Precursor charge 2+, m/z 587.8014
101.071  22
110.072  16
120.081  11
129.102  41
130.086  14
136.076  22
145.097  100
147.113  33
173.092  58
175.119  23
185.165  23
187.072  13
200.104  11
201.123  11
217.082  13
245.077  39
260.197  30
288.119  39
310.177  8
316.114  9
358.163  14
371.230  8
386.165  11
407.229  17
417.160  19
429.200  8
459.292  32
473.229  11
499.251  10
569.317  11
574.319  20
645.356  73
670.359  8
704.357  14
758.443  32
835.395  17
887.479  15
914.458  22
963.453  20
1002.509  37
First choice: TADEIADAQLK
Estimated confidence: confident
Mods: none; Formula: C49H83N13O20; Mass error: +0.4 ppm; Bonds covered: 8 of 10; Residues the ladder does not order: T1-A2, A8-Q9
Peaks accounted for: y1 at 147.113 | y2 at 260.197 | y4 at 459.292 | y5 at 574.319 | y6 at 645.356 | y7 at 758.443 | y8 at 887.479 | y9 at 1002.509 | b2 at 173.092 | b3 at 288.119 | b4 at 417.160 | y1-18 at 129.102 | y1-17 at 130.086 | y3-17 at 371.230 | a2 at 145.097 | internal AD at 187.072 | internal AQ at 200.104 | internal DE-28 at 217.082 | internal DE at 245.077 | internal ADE at 316.114 | internal DEI at 358.163 | internal ADAQ at 386.165 | internal ADEI at 429.200 | imm(Q) at 101.071

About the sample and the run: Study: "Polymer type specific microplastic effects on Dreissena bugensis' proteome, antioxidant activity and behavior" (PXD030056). The material is from Dreissena rostriformis bugensis. Conditions of this sample: material: digestive gland. Digestion was done with trypsin. Acquisition instrument: Q Exactive HF-X.